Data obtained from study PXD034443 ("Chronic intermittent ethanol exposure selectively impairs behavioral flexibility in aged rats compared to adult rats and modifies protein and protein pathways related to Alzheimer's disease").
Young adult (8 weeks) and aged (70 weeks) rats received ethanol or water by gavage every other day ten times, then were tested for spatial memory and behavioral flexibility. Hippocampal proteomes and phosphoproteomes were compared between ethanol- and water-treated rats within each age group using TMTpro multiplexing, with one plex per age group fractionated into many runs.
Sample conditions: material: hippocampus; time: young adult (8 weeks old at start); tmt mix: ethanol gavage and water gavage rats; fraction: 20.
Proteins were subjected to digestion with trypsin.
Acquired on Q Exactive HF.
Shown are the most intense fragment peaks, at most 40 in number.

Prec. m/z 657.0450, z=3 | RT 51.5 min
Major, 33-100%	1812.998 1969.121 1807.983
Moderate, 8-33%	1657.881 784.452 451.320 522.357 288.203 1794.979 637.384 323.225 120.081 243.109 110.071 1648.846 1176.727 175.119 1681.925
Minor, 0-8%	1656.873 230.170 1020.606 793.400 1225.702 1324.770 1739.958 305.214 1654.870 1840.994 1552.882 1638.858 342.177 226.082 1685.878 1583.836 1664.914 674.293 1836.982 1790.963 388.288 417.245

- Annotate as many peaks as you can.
  * 1969.121 = precursor
* 288.203 = y2
* 1176.727 = y7
* 175.119 = y1
* 1681.925 = b11
* 793.400 = b6
* 1225.702 = b7
* 1324.770 = b8
* 305.214 = whole tag
* 1552.882 = b10
* 417.245 = y3

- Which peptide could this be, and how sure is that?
  * (tmtpro)-GSSAADK(tmtpro)VVEEIR, almost certain

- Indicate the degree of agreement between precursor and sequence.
  Calc. m/z 657.0452, error -0.3 ppm.